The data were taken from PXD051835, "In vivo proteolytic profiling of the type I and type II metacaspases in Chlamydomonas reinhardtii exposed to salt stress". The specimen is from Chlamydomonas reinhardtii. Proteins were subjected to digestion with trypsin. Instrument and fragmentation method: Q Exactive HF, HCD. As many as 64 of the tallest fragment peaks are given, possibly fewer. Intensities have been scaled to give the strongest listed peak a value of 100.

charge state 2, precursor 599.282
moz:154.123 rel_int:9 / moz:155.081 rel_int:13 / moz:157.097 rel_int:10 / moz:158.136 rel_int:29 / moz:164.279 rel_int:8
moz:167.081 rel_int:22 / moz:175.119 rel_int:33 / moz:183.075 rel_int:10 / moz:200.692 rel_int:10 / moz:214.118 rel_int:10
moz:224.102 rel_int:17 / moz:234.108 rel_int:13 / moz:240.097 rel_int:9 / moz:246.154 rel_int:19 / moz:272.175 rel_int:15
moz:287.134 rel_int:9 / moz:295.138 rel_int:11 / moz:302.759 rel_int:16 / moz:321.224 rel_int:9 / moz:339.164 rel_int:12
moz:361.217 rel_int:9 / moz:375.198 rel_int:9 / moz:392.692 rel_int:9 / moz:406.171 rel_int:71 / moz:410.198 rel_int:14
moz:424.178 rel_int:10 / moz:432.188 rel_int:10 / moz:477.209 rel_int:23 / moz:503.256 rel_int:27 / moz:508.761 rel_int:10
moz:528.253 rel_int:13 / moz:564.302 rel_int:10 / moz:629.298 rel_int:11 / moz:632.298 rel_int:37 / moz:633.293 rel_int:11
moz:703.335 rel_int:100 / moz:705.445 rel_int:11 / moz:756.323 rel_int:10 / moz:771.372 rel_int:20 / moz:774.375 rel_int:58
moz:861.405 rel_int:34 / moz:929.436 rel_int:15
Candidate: [-17.0265]-QAGPSAAEQEAR - 0.99
PTMs: cyclisation to pyroglutamate on the N-terminus
Monoisotopic mass: 1196.5422 Da
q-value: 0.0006
Organism: Chlamydomonas reinhardtii
Residues whose order the peaks leave open: Q1-A2
Fragment ions: 703.335 -> y6; 406.171 -> b5-H2O; 774.375 -> y7; 632.298 -> y5; 861.405 -> y8; 175.119 -> y1; 503.256 -> y4; 477.209 -> b6-H2O; 246.154 -> y2; 155.081 -> a2; 424.178 -> b5; 183.075 -> b2; 375.198 -> y3; 240.097 -> b3